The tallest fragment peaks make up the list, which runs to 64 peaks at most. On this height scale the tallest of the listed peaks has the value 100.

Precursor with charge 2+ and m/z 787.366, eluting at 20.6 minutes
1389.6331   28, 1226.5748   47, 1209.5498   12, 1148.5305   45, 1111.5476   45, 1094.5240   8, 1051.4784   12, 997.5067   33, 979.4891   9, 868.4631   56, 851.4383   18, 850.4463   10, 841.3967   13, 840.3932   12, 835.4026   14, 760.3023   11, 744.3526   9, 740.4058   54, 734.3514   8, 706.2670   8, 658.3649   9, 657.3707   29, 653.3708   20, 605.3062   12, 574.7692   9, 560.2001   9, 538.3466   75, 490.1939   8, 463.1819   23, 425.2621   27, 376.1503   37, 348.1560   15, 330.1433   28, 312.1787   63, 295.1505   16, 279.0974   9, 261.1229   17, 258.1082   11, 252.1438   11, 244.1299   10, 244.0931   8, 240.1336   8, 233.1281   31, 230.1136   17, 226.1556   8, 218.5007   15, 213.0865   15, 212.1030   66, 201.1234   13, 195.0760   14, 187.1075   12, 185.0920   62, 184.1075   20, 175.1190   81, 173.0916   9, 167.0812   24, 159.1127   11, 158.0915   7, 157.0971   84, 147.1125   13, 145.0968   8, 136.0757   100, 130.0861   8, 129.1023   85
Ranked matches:
1) SPYDNEQSDLIHR, very high
Calculated monoisotopic mass: 1572.7168 Da
Share of listed intensity explained: 68%
Stretches of unproven order: S1-P2
Assignments:
1389.6331   28 = y11+, 1226.5748   47 = y10+, 1209.5498   12 = y10-NH3+, 1148.5305   45 = ?, 1111.5476   45 = y9+, 1094.5240   8 = y9-NH3+, 1051.4784   12 = ?, 997.5067   33 = y8+, 979.4891   9 = y8-H2O+, 868.4631   56 = y7+, 851.4383   18 = y7-NH3+, 850.4463   10 = y7-H2O+, 841.3967   13 = ?, 840.3932   12 = ?, 835.4026   14 = ?, 760.3023   11 = ?, 744.3526   9 = ?, 740.4058   54 = y6+, 734.3514   8 = ?, 706.2670   8 = b6+, 658.3649   9 = ?, 657.3707   29 = ?, 653.3708   20 = y5+, 605.3062   12 = ?, 574.7692   9 = ?, 560.2001   9 = b5-NH3+, 538.3466   75 = y4+, 490.1939   8 = internal-PYDN, 463.1819   23 = b4+, 425.2621   27 = y3+, 376.1503   37 = internal-PYD, 348.1560   15 = b3+, 330.1433   28 = b3-H2O+, 312.1787   63 = y2+, 295.1505   16 = y2-NH3+, 279.0974   9 = internal-YD, 261.1229   17 = internal-PY, 258.1082   11 = internal-EQ, 252.1438   11 = ?, 244.1299   10 = ?, 244.0931   8 = internal-NE, 240.1336   8 = ?, 233.1281   31 = internal-PY-CO, 230.1136   17 = internal-EQ-CO, 226.1556   8 = ?, 218.5007   15 = ?, 213.0865   15 = ?, 212.1030   66 = ?, 201.1234   13 = ?, 195.0760   14 = ?, 187.1075   12 = ?, 185.0920   62 = b2+, 184.1075   20 = ?, 175.1190   81 = y1+, 173.0916   9 = ?, 167.0812   24 = b2-H2O+, 159.1127   11 = ?, 158.0915   7 = y1-NH3+, 157.0971   84 = a2+, 147.1125   13 = ?, 145.0968   8 = ?, 136.0757   100 = immonium Y, 130.0861   8 = ?, 129.1023   85 = ?

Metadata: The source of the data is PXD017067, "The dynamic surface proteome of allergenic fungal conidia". The sample: organism: Alternaria alternata; material: resting conidia. Digestion was done with trypsin. Measurements were performed with Q Exactive as the instrument.